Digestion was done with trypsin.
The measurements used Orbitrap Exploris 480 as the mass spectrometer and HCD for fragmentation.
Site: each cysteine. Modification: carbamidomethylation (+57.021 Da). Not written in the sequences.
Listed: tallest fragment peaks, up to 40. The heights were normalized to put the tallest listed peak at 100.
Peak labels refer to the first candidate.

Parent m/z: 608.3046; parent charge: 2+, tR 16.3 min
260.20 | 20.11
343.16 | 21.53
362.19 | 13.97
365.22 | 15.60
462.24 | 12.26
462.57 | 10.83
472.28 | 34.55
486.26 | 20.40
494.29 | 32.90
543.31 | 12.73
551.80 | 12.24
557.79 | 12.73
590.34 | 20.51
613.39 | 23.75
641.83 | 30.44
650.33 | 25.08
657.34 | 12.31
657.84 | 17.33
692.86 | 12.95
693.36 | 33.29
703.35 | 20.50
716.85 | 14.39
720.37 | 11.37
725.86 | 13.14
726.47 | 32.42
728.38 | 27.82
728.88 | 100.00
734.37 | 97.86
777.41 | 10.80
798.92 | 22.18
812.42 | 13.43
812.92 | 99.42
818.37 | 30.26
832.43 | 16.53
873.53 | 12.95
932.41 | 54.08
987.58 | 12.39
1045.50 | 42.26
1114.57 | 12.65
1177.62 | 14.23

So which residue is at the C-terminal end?
The residue is lysine (K).

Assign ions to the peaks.
260.20 (y2); 472.28 (y4); 543.31 (y5); 703.35 (y6); 818.37 (y7); 932.41 (y8); 1045.50 (y9); 343.16 (internal-LND)

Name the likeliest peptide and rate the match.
{"AVLNDCAPDLK": "99%"}